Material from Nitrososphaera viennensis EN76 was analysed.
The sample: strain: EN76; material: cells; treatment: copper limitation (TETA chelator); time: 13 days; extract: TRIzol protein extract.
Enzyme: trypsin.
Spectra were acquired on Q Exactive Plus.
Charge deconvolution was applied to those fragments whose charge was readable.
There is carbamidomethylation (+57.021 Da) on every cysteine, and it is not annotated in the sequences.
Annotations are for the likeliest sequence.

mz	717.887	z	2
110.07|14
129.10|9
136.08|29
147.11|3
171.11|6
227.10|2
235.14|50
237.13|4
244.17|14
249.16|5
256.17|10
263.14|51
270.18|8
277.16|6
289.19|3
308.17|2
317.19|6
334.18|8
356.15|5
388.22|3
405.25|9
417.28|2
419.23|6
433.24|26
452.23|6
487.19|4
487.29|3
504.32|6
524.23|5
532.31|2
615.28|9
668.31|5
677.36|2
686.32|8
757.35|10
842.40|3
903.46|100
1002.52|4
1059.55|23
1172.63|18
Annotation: y8 = 903.46, b2 = 263.14, a2 = 235.14, imm. Y = 136.08, b4 = 433.24, y10 = 1059.55, y11 = 1172.63, a4 = 405.25, y1-18 = 129.10, PEEMK internal = 615.28, IGV internal = 270.18, PEEMKA internal = 686.32, YIG internal = 334.18, IG internal = 171.11, a5 = 504.32, y8^2 = 452.23, YI internal = 277.16, YI-28 internal = 249.16, PEE internal = 356.15, y9 = 1002.52, PEEM internal = 487.19, y1 = 147.11, y3 = 289.19, y6 = 677.36, PE internal = 227.10, y4 = 417.28, b5 = 532.31
Plausible peptides:
  VYIGVPEEMKAAK [99%]
Mods: none
Elemental formula: C65H107N15O19S
Bonds covered: 8 of 12
Measured neutral mass: 1433.759 Da